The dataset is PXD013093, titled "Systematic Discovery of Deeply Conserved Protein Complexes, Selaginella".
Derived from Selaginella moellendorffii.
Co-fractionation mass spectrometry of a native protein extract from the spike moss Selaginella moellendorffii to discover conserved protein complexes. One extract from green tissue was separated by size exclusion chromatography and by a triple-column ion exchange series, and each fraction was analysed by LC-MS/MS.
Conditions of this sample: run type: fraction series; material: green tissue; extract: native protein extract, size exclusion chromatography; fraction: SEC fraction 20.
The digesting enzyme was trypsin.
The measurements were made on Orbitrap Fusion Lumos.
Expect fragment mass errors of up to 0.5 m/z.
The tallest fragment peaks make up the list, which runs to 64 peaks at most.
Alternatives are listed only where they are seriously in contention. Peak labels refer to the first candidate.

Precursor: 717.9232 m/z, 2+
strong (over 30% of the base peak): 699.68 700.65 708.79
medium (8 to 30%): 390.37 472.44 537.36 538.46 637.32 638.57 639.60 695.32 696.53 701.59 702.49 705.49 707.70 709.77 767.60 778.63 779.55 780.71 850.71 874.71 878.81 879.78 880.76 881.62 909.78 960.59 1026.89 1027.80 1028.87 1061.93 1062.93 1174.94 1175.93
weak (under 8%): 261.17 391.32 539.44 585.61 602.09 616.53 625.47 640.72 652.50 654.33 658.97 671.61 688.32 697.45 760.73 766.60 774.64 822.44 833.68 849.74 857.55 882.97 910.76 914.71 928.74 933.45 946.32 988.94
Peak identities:
ion	m/z
y4	472.44
y5 +I	585.61
y8 +DDV	914.71
y9 +F	1061.93
y10 +L	1174.94
b7	850.71
p-H2O 2+	708.79
y9 13C	1062.93
y10 13C	1175.93
First choice: FLLFDDVIALLR
Probability correct: 0.90
Modifications: none
Chemical formula: C70H111N15O17
Theoretical neutral mass: 1433.8282 Da
Error: +2.5 ppm
Measured neutral mass: 1433.832 Da
Order not shown by the fragments: F1-L2, D5-V7, A9-R12